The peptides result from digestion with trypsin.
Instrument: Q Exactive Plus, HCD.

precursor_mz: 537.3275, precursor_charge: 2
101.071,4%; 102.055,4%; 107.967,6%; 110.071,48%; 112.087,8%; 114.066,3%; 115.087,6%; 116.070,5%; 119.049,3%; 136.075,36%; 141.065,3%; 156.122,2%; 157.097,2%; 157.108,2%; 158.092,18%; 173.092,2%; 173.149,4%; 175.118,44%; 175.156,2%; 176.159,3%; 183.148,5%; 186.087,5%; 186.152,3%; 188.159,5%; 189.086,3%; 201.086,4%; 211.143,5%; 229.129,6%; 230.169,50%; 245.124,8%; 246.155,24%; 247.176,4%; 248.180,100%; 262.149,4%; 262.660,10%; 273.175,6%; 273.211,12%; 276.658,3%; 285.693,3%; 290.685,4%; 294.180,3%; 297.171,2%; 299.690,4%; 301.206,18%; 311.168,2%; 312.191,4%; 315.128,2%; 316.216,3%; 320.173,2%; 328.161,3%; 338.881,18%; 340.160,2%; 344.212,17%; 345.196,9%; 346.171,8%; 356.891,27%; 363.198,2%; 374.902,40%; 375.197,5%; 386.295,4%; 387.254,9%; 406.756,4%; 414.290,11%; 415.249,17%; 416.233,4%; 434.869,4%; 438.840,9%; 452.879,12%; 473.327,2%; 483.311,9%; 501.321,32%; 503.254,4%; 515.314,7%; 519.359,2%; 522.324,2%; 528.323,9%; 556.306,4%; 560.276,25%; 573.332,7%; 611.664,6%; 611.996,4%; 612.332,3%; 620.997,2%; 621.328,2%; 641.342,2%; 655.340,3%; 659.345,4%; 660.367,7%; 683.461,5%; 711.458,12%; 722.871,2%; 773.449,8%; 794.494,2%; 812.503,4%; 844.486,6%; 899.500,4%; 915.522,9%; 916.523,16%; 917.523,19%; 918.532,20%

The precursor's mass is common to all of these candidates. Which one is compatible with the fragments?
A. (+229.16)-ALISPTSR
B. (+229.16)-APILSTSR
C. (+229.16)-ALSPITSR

Best fit: C
Matched b and y fragment ions: 9 for A, 7 for B and 11 for C.

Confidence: near certain
Ion assignments:
immonium R-NH3: 112.087
y1-H2O: 157.108
y1-NH3: 158.092
y1: 175.118
tag ion: 230.169
y2-NH3: 245.124
y2: 262.149
a1: 273.211
internal PIT-H2O: 294.180
b1: 301.206
internal PIT: 312.191
y3-NH3: 346.171
y3: 363.198
a2: 386.295
b2: 414.290
a3: 473.327
b3-H2O: 483.311
b3: 501.321
prec-H2O 2+: 528.323
y5-NH3: 556.306
y5: 573.332
y6: 660.367
a5: 683.461
b5: 711.458
y7: 773.449
b6-H2O: 794.494
b6: 812.503